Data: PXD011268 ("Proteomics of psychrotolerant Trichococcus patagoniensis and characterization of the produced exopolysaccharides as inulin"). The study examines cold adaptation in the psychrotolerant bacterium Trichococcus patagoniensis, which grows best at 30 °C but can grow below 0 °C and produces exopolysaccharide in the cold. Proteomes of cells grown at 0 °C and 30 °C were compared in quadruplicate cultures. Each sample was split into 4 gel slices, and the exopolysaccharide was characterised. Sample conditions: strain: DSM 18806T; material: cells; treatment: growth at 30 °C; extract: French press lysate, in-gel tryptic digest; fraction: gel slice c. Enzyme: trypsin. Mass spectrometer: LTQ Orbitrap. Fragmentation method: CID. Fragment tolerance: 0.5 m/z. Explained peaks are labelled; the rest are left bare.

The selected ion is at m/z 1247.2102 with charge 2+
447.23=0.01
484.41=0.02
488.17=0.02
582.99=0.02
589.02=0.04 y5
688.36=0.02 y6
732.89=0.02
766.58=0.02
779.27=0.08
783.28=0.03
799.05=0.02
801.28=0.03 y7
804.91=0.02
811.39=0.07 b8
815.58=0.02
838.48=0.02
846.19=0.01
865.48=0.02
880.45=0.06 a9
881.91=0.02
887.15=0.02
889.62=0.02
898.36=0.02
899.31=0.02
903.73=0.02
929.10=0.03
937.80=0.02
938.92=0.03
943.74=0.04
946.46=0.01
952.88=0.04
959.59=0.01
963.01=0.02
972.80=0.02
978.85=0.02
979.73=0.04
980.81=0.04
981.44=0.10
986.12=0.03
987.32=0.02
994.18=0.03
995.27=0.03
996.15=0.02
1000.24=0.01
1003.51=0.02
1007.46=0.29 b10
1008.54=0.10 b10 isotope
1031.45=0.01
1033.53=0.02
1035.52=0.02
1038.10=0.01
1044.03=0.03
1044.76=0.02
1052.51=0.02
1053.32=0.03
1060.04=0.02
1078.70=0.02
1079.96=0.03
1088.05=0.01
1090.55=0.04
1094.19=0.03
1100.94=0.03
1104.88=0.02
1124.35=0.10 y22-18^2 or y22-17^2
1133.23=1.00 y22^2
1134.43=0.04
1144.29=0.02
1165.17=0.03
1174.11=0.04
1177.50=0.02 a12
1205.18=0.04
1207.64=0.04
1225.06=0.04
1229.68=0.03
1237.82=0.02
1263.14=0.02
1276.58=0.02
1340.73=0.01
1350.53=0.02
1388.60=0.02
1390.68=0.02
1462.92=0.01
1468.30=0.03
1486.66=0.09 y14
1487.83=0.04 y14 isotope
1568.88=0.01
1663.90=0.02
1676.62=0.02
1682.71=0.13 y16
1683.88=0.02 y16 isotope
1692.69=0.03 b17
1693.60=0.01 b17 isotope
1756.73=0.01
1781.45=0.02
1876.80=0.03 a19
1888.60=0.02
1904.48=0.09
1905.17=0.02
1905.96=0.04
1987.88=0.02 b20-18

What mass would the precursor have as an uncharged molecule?
2492.406 Da, i.e. (m/z − 1.00728) × 2.

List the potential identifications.
LDGAAQRVPVPTGSLTELVTVLEK
Confidence: 99%
Runners-up: -